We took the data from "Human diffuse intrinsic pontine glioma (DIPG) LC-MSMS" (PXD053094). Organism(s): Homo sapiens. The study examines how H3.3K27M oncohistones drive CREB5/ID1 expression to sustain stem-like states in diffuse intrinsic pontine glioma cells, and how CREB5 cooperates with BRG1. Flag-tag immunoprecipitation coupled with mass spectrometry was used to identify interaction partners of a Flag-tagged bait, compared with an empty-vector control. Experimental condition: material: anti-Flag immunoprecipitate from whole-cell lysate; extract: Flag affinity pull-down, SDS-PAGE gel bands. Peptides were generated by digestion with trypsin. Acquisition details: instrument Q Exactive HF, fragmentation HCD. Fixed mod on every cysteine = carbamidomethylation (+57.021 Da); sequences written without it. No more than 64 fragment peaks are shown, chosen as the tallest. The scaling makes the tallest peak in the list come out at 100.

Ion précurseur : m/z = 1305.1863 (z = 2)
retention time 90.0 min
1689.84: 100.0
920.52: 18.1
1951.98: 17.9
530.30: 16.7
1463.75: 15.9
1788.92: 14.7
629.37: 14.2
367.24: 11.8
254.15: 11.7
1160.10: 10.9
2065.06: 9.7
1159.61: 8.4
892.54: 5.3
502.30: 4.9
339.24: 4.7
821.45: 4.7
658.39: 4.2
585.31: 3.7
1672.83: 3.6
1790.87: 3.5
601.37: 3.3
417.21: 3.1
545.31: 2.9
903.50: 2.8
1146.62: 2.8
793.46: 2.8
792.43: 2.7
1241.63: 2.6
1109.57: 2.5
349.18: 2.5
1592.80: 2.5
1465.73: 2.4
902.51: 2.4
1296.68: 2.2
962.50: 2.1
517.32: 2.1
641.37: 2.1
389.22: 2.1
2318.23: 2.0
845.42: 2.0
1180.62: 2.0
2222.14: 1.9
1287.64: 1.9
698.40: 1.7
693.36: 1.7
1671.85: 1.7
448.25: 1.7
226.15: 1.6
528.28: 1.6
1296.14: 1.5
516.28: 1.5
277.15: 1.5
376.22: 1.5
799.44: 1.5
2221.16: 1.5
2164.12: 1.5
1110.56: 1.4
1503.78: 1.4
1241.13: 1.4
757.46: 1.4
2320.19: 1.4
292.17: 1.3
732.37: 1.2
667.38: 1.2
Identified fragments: y3 = 349.18, y4 = 448.25, y5 = 585.31, y6 = 698.40, y7 = 799.44, y8 = 962.50, y9 = 1109.57, y10 = 1180.62, y12 = 1463.75, y12^2 = 732.37, y13 = 1592.80, y14 = 1689.84, y14^2 = 845.42, y15 = 1788.92, y16 = 1951.98, y17 = 2065.06, y18 = 2164.12, y19 = 2221.16, y20 = 2318.23, y20^2 = 1159.61, y21^2 = 1241.13, b2 = 292.17, b3 = 389.22, b5 = 545.31, b6 = 658.39, b7 = 821.45, b8 = 920.52, b10 = 1146.62, y14-H2O = 1671.85, y14-NH3 = 1672.83, b5-NH3 = 528.28, b6-NH3 = 641.37, b8-H2O = 902.51, b8-NH3 = 903.50, a5 = 517.32, a7 = 793.46, a8 = 892.54, parent-NH3^2 = 1296.68, int PGV = 254.15, int IY = 277.15, int PGVI = 367.24, int VIY = 376.22, int YPGV = 417.21, int PGVIY = 530.30, int PGVIYV = 629.37, y21^2 13C = 1241.63
Proposed peptide: KYPGVIYVPEPWAFYTLHVSSR
How sure: 99%
Competing matches: none
PTMs: none; Molecular formula: C127H181N29O31; Calculated monoisotopic mass: 2608.3478 Da; Mass error: +3.9 ppm; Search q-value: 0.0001; Protein match: Ceroid-lipofuscinosis neuronal protein 6 (CLN6, Q9NWW5); Position in protein: 289-310; Measured neutral mass: 2608.358 Da